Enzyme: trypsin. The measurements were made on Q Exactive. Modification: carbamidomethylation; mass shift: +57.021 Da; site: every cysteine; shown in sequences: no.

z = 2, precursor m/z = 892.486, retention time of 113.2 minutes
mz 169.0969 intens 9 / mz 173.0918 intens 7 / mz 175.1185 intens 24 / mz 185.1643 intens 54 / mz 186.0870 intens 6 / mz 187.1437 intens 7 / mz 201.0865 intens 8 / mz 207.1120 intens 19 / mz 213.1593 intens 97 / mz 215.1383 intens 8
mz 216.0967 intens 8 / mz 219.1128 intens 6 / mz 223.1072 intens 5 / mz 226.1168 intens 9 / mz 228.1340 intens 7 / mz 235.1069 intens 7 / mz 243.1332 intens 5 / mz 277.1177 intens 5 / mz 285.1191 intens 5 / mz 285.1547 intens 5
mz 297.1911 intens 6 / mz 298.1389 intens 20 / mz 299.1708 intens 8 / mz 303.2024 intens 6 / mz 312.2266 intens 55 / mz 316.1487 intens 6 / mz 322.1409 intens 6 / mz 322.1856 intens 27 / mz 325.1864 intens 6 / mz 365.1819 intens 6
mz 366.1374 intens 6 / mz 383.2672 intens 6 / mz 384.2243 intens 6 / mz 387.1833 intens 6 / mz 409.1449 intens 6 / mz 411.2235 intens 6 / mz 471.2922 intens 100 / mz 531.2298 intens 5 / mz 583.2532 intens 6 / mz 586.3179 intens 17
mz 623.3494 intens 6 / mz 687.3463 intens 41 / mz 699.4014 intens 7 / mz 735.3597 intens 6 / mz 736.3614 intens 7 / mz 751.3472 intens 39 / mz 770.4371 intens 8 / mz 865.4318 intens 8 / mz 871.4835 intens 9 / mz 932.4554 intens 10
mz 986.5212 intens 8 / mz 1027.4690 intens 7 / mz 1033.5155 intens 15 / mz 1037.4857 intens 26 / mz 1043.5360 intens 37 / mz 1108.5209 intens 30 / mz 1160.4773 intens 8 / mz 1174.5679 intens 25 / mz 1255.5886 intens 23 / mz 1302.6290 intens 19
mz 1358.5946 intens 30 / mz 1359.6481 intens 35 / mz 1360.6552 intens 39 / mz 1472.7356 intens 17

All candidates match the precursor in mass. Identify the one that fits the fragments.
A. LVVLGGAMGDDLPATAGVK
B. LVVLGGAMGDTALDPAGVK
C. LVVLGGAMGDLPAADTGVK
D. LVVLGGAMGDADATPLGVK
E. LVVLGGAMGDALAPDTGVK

Which one? B, LVVLGGAMGDTALDPAGVK. The matched b and y ions number 10 for A, 14 for B, 10 for C, 10 for D and 10 for E.

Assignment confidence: 99%
Peaks accounted for: [(303.2024, "y3"), (471.2922, "y5"), (586.3179, "y6"), (699.4014, "y7"), (770.4371, "y8"), (871.4835, "y9"), (986.5212, "y10"), (1043.5360, "y11"), (1174.5679, "y12"), (1302.6290, "y14"), (1359.6481, "y15"), (1472.7356, "y16"), (213.1593, "b2"), (312.2266, "b3"), (185.1643, "a2"), (169.0969, "internal-PA"), (173.0918, "internal-TA"), (186.0870, "internal-GGA"), (226.1168, "internal-PAG"), (228.1340, "internal-LGG"), (299.1708, "internal-LGGA"), (325.1864, "internal-PAGV"), (1360.6552, "y15 isotope")]